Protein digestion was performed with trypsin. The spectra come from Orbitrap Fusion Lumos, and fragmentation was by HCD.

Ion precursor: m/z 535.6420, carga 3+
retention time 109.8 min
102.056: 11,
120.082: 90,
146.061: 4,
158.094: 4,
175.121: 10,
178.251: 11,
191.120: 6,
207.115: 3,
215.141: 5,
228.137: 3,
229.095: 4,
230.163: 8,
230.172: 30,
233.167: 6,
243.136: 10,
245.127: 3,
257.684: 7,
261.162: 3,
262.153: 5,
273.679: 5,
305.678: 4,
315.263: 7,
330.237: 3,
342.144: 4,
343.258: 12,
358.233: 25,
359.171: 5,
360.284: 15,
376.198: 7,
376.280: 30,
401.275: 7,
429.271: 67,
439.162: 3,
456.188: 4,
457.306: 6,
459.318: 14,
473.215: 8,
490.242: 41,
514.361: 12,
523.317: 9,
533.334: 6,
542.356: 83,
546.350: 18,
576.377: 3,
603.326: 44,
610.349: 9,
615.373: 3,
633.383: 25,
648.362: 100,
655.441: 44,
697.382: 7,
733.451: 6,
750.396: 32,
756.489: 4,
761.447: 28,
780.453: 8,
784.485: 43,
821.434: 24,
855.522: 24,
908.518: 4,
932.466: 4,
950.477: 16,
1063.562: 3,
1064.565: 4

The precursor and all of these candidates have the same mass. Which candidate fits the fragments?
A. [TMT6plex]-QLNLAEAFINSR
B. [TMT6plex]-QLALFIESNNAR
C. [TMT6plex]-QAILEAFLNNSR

Option: C; peptide: [TMT6plex]-QAILEAFLNNSR.

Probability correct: 0.99
Identified fragments:
immonium F 120.08
b3+ 542.36
b2+ 429.27
y5+ 603.33
b4+ 655.44
b5+ 784.49
y4+ 490.24
y6+ 750.40
cleaved tag 230.17
b1+ 358.23
b6+ 855.52
y7+ 821.43
y8+ 950.48
a3+ 514.36
immonium E 102.06
LE internal 243.14
y1+ 175.12
y4-NH3+ 473.22
a2+ 401.28
y3+ 376.20
FL-CO internal 233.17
LE-CO internal 215.14
y3-NH3+ 359.17
y2+ 262.15
y1-NH3+ 158.09
a5+ 756.49
y8-H2O+ 932.47
NN internal 229.10
y9+ isotope 1064.57
a1+ 330.24
FL internal 261.16
y2-NH3+ 245.13
y9+ 1063.56
LN internal 228.14